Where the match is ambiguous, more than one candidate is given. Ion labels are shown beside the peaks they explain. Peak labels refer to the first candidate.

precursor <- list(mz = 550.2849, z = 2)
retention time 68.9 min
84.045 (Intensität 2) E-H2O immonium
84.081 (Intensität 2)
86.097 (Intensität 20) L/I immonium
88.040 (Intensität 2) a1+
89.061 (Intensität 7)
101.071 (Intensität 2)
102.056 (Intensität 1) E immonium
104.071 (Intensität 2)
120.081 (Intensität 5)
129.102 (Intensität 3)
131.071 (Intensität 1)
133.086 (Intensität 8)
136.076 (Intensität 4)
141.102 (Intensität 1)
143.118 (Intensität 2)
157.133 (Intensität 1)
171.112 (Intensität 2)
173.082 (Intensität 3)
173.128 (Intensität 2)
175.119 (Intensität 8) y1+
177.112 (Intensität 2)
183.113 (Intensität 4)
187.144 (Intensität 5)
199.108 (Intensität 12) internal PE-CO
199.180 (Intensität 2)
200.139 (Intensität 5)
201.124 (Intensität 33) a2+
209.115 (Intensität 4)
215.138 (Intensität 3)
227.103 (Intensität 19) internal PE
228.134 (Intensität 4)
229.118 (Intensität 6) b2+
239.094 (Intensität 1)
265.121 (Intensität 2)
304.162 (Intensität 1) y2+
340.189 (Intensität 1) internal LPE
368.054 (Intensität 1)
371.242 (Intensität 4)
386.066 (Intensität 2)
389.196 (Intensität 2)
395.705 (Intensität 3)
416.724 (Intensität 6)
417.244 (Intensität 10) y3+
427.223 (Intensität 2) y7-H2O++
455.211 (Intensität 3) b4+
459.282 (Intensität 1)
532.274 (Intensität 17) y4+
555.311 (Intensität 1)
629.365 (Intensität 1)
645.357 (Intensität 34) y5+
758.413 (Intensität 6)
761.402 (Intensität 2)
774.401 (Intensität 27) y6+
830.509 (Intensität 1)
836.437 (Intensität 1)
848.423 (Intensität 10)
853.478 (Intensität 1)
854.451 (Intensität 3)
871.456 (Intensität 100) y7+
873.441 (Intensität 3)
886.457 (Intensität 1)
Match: DLPEIDIER
Confidence in the match: 0.99
Not ruled out: n/a
Mods: none | Formula: C47H78N12O18 | Precursor error: -0.4 ppm | Explained intensity: 70% | Bonds covered: 7 of 8 | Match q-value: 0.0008 | Protein match: TBC domain-containing protein kinase-like protein (TBCK, Q8TEA7) | Observed mass: 1098.555 Da | Order taken from the database: D1-L2

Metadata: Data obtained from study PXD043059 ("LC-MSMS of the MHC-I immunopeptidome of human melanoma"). organism=Homo sapiens. The study maps the MHC class I immunopeptidome of human melanoma to identify tumor antigens for immunotherapy. HLA class I-bound peptides were immunopurified and sequenced by LC-MS/MS, and the peptides were identified against sample-specific databases built from RNA-sequencing. The deposited runs come from several melanoma samples (cell lines or tumor tissues), each injected once or twice, with no treatment groups. Sample details: extract: MHC class I immunoprecipitated peptides. Protease: none. Recorded on orbitrap.